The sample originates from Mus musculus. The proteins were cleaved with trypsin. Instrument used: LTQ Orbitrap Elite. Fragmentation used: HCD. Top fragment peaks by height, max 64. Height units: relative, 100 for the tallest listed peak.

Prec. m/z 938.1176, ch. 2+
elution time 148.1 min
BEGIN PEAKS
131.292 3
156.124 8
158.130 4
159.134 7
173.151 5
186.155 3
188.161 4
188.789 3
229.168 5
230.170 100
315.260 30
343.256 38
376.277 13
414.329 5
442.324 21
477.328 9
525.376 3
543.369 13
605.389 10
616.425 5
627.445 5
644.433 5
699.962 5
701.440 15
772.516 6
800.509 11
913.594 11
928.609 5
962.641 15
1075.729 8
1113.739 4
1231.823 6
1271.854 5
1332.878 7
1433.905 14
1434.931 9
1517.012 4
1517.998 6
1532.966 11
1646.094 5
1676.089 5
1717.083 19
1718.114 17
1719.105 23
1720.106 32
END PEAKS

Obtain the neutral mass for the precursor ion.
Taking the proton mass 1.00728 off the m/z and then multiplying by 2 gives 1874.221 Da.

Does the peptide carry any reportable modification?
Yes. To be listed: a TMT 6/10/11-plex tag on the N-terminus, a TMT 6/10/11-plex tag on K8 and a TMT 6/10/11-plex tag on K11.

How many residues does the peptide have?
Its length is 11 residues.

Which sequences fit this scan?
{"(tmt)-LVTTGVLK(tmt)QTK(tmt)": "99%"}

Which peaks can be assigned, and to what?
y1 at 376.277; y2 at 477.328; y3 at 605.389; y4 at 962.641; y5 at 1075.729; y7 at 1231.823; y8 at 1332.878; y9 at 1433.905; y10 at 1532.966; b1 at 343.256; b2 at 442.324; b3 at 543.369; b5 at 701.440; b6 at 800.509; b7 at 913.594; b9++ at 699.962; a1 at 315.260; a2 at 414.329; a6 at 772.516; GVLK(tmt) internal at 627.445; cleaved tag at 230.170